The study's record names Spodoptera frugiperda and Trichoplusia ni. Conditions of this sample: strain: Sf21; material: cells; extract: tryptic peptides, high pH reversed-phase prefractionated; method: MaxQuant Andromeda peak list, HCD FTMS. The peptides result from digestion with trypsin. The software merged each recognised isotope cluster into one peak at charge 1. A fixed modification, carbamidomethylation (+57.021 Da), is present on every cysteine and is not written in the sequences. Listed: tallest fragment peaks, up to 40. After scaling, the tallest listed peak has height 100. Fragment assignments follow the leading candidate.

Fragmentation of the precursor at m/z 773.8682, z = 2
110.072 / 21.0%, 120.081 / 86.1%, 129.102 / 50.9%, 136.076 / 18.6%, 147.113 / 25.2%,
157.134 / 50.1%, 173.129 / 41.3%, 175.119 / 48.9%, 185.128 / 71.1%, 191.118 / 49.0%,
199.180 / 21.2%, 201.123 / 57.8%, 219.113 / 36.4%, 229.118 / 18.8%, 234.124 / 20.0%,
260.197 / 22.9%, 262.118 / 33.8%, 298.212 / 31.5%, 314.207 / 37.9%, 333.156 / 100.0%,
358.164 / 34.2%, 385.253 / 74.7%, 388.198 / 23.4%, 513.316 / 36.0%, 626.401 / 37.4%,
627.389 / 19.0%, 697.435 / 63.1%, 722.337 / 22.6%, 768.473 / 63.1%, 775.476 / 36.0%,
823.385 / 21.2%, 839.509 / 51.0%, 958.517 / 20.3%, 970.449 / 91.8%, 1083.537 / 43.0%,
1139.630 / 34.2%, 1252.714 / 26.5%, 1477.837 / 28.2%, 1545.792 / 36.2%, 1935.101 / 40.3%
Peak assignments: y1 147.11; y2 260.20; y6 722.34; y7 823.39; y8 970.45; y9 1083.54; b2 219.11; b3 333.16; y1-H2O 129.10; a2 191.12; Imm-F 120.08
Sequence: AFNMIFTSMEDLK (confident, 99%)
Theoretical neutral mass: 1545.7207 Da
Mass error: +0.7 ppm
Intensity explained: 33%
Bonds covered: 8 of 12
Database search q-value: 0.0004
Species: Spodoptera frugiperda
Neutral mass: 1545.722 Da